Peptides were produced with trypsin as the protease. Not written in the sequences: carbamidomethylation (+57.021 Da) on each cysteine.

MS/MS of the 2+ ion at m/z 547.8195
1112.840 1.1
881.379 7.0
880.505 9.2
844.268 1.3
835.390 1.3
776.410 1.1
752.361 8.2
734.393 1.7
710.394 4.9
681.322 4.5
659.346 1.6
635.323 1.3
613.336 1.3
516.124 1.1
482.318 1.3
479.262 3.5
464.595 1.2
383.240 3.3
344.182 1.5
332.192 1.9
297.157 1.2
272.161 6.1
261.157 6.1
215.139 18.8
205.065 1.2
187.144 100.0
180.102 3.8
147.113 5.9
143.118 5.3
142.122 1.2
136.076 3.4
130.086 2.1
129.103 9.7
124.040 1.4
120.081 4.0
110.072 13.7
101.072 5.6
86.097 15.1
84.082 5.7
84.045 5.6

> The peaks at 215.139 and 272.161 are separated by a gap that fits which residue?
The residue matching the gap of 57.022 is glycine (G), residue mass 57.021.

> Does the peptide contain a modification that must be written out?
No, none.

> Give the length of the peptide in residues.
It contains 10 residues.

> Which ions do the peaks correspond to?
imm. K-NH3 at 84.082, imm. L/I at 86.097, imm. H at 110.072, y1-H2O at 129.103, y1-NH3 at 130.086, y1 at 147.113, a2 at 187.144, b2 at 215.139, b3 at 272.161, y3 at 383.240, b6 at 613.336, y6 at 710.394, y8 at 880.505

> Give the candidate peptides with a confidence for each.
TLGLNNVHVK (prob. 0.99)

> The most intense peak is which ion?
The peak at m/z 187.144 is assigned to a2, which represents the first 2 residues (TL), charge 1+, minus CO.

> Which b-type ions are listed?
b2, b3 and b6.

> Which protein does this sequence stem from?
Protein-L-isoaspartate O-methyltransferase (pcm, A0ABD7CCV9, Helicobacter pylori), residues 119 to 128.